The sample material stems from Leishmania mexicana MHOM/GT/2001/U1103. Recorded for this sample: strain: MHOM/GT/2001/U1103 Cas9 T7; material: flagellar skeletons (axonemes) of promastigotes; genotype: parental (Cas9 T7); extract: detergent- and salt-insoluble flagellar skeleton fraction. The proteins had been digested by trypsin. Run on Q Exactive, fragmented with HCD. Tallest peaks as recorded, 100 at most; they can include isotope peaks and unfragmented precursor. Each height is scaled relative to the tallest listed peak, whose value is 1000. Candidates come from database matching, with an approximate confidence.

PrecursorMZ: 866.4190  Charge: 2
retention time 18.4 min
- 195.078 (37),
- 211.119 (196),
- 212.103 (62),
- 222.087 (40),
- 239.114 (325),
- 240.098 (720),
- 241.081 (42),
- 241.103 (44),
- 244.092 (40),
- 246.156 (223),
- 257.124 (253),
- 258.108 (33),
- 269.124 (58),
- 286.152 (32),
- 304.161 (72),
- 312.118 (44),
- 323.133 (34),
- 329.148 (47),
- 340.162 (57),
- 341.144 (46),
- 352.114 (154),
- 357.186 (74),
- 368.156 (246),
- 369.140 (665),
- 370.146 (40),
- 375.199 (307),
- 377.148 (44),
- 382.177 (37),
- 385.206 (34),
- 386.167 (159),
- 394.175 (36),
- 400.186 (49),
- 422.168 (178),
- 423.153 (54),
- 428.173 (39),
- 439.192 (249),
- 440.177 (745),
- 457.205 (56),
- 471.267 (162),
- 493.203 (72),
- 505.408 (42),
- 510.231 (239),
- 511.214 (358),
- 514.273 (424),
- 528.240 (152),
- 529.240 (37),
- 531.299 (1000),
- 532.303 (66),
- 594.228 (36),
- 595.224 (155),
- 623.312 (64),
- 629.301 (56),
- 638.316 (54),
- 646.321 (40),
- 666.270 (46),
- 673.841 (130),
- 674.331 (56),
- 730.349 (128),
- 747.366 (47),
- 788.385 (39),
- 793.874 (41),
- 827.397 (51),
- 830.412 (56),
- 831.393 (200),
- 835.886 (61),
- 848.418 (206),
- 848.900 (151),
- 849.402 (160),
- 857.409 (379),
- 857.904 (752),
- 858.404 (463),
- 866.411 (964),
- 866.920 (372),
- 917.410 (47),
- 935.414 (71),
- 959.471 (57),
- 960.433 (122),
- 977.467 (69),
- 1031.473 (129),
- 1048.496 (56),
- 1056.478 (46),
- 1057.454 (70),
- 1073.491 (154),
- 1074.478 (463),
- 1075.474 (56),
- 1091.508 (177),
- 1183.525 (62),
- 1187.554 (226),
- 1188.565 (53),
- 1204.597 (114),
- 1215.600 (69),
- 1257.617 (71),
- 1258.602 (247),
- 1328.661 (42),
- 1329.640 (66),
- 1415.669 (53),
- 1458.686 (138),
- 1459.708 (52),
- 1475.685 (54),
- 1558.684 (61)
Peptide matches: {"QQEAAINETTDARER": 0.99}
Monoisotopic mass: 1730.8184 Da
Share of listed intensity explained: 78%
Source protein: Uncharacterized protein (LMXM_22_0730, E9AVQ7)
Position in protein: 246-260
Fragment ions: 304.161 y2; 531.299 y4; 646.321 y5; 747.366 y6; 848.418 y7; 977.467 y8; 1091.508 y9; 1204.597 y10; 638.316 y11^2; 673.841 y12^2; 1475.685 y13; 257.124 b2; 386.167 b3; 457.205 b4; 528.240 b5; 286.152 y2-18; 514.273 y4-17; 629.301 y5-17; 730.349 y6-17; 830.412 y7-18; 831.393 y7-17; 960.433 y8-17; 1073.491 y9-18; 1074.478 y9-17; 1187.554 y10-17; 1257.617 y11-18; 1258.602 y11-17; 1328.661 y12-18; 1329.640 y12-17; 1458.686 y13-17; 793.874 y14-17^2; 239.114 b2-18; 240.098 b2-17; 368.156 b3-18; 369.140 b3-17; 439.192 b4-18; 440.177 b4-17; 510.231 b5-18; 511.214 b5-17; 623.312 b6-18; 1183.525 b11-18; 857.409 prec-18^2; 857.904 prec-17^2; 866.411 prec^2; 244.092 int NE; 258.108 int QE; 329.148 int QEA; 357.186 int ARE; 385.206 int EAAI; 241.103 b2-17 13C; 370.146 b3-17 13C; 529.240 b5 13C; 532.303 y4 13C; 858.404 prec-17^2 13C; 866.920 prec^2 13C; 1075.474 y9-17 13C; 1188.565 y10-17 13C